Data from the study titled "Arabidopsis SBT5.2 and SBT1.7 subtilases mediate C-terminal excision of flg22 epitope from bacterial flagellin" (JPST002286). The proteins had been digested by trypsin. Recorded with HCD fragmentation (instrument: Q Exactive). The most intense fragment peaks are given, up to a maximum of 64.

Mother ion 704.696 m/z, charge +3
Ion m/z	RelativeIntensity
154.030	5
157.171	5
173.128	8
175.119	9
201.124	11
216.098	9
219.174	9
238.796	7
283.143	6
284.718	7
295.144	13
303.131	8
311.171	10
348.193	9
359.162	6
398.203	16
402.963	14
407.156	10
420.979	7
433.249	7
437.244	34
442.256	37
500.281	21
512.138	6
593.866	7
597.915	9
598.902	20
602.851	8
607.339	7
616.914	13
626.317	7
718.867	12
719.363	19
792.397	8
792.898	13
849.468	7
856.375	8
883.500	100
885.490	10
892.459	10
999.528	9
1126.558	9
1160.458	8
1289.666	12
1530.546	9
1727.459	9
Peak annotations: 175.119 = y1 +R, 500.281 = y4 +PVE, 883.500 = y8, 442.256 = y8²⁺, 1289.666 = y11 +YQD, 718.867 = y12²⁺ +F, 792.397 = y13²⁺ +F, 892.459 = y15²⁺ +SL, 201.124 = b2 +LS, 433.249 = y8-H2O²⁺, 311.171 = b3-H2O, 398.203 = b4-H2O, 173.128 = a2, 216.098 = internal SQ, 295.144 = internal FF, 303.131 = internal SQS, 348.193 = internal SLF, 407.156 = internal YQD, 719.363 = y12²⁺ M+1, 792.898 = y13²⁺ M+1
Possible identities:
#1 LSQSLFFYQDPGTKPVER (prob. 0.90)
Modified residues: none
Calculated mass: 2111.0688 Da
Bonds covered: 8 of 17
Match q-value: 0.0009
Precursor neutral mass: 2111.066 Da
Order taken from the database: L1-S2, S4-L5, Y8-D10, P11-K14, P15-E17